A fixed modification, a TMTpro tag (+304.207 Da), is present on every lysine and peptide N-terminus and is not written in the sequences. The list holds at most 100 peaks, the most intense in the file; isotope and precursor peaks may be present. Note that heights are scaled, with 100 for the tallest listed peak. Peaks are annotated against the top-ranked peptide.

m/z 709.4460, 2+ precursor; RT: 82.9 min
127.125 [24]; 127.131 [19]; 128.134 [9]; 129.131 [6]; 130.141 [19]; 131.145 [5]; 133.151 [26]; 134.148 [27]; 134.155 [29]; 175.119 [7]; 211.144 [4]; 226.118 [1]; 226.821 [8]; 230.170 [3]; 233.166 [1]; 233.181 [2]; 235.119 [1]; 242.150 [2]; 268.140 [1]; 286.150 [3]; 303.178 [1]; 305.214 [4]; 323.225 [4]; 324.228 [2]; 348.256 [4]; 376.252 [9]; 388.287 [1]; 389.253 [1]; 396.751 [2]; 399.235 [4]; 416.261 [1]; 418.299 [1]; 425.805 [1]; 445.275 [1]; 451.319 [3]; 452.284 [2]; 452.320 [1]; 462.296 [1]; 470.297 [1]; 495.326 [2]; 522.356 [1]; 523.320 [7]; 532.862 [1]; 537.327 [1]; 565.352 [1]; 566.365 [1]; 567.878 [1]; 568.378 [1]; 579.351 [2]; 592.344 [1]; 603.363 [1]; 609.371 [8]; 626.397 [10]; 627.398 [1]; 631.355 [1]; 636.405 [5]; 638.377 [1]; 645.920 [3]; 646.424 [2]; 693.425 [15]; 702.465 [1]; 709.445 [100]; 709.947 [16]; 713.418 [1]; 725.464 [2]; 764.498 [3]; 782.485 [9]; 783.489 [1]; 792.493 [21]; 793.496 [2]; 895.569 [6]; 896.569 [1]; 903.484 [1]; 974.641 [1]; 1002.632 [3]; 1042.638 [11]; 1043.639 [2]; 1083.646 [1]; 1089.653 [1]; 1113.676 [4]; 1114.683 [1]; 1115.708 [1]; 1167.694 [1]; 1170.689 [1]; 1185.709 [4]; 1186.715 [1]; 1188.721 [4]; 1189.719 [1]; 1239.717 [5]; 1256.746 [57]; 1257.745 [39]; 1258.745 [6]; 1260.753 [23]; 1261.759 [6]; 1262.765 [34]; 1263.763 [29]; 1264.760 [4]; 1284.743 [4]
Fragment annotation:
- 175.12: y1
- 303.18: y2
- 416.26: y3
- 626.40: y5
- 725.46: y6
- 782.49: y7
- 895.57: y8
- 1042.64: y9
- 376.25: b1
- 523.32: b2
- 636.41: b3
- 693.43: b4
- 792.49: b5
- 1002.63: b7
- 1115.71: b8
- 286.15: y2-NH3
- 399.24: y3-NH3
- 609.37: y5-NH3
- 348.26: a1
- 495.33: a2
- 764.50: a5
- 974.64: a7
- 709.45: parent^2
- 324.23: internal-PII
- 452.28: internal-PIIQ
- 305.21: whole tag
- 127.13: reporter
- 127.13: reporter
- 128.13: reporter
- 129.13: reporter
- 130.14: reporter
- 131.15: reporter
- 133.15: reporter
- 134.15: reporter
- 134.16: reporter
- 627.40: y5 M+1
- 709.95: parent^2 M+1
- 783.49: y7 M+1
- 793.50: b5 M+1
- 896.57: y8 M+1
- 1043.64: y9 M+1
Candidate sequences: {"AFLGVPIIQR": "99%"}
PTMs: only the fixed ones
Formula: C61[13C]7H113N15[15N]2O15
Monoisotopic mass: 1416.8778 Da
Share of listed intensity explained: 60%
Backbone bonds with an ion: 8 of 9
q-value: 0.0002
Observed mass: 1416.877 Da
Residues whose order the peaks leave open: P6-I7

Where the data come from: Digestion of the proteins employed trypsin. Acquisition was done on Orbitrap Fusion Lumos.